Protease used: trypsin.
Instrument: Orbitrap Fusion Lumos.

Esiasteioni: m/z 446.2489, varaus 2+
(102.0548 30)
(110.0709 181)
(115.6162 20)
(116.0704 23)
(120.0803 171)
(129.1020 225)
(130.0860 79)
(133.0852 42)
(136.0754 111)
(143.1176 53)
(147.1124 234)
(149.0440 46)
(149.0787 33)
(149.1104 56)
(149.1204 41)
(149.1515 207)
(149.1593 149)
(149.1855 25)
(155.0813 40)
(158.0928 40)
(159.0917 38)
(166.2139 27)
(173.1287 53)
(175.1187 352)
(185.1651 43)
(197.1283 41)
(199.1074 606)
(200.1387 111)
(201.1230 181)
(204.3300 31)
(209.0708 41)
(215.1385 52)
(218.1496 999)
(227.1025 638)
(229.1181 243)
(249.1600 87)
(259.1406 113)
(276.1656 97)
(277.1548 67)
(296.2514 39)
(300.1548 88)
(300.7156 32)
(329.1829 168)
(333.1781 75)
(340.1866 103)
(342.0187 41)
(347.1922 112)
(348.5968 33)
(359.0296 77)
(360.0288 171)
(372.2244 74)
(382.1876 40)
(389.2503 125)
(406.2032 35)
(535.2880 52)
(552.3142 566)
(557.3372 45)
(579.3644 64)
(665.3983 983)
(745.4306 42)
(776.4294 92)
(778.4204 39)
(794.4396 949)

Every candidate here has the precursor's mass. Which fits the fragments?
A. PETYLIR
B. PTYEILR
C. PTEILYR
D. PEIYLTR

Final answer: D, PEIYLTR. Matched fragment ions of the b and y series: 4 for A, 3 for B, 3 for C and 8 for D.

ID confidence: 0.99
Assignments:
102.0548 → imm(E)
136.0754 → imm(Y)
158.0928 → y1-NH3
175.1187 → y1
197.1283 → LT-H2O internal
199.1074 → a2
215.1385 → LT internal
227.1025 → b2
249.1600 → IY-CO internal
259.1406 → y2-NH3
276.1656 → y2
277.1548 → IY internal
340.1866 → b3
372.2244 → y3-NH3
389.2503 → y3
535.2880 → y4-NH3
552.3142 → y4
665.3983 → y5
776.4294 → y6-H2O
794.4396 → y6